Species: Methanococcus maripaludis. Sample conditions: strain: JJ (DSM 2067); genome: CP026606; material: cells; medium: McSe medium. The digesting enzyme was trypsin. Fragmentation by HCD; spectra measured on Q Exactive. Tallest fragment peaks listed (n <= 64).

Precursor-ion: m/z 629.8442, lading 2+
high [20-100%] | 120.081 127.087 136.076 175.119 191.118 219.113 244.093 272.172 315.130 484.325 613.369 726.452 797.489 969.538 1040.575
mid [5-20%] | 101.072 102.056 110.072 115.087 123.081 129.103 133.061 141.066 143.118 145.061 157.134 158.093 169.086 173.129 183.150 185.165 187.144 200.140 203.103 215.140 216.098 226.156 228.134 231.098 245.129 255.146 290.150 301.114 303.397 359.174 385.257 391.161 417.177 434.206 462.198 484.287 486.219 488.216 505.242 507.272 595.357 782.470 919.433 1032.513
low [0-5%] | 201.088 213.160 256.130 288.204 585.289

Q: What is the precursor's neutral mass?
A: Using (m/z − 1.00728) × 2, the mass is 1257.674 Da.

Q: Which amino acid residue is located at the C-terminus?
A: Arginine [R].

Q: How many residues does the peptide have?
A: Residue count: 11.

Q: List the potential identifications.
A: AFAD(+57.02)ALEVIPR
Posterior probability: 90%

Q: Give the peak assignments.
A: immonium E = 102.056, immonium F = 120.081, y1-17 = 158.093, y1 = 175.119, int. VI-28 = 185.165, a2 = 191.118, int. VI = 213.160, int. AD(+57.02)-28 = 216.098, b2 = 219.113, int. AD(+57.02) = 244.093, y2-17 = 255.146, y2 = 272.172, b3 = 290.150, int. AD(+57.02)A = 315.130, y3 = 385.257, int. FAD(+57.02) = 391.161, a4 = 434.206, b4 = 462.198, y4 = 484.325, int. D(+57.02)ALE = 486.219, y5-18 = 595.357, y5 = 613.369, y6 = 726.452, y7 = 797.489, y8 = 969.538, y9 = 1040.575

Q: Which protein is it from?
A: Thermosome subunit (H0S71_04300, A0A7J9S155), residues 432 to 442 (not unique: other genes encoding it, 3).

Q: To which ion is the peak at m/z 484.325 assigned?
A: m/z 484.325 is identified as y4, representing the last 4 residues (VIPR), charge 1+.

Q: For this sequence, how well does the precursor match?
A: The calculated m/z is 629.8431, so the error is +1.7 ppm.

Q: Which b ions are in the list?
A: b2, b3 and b4.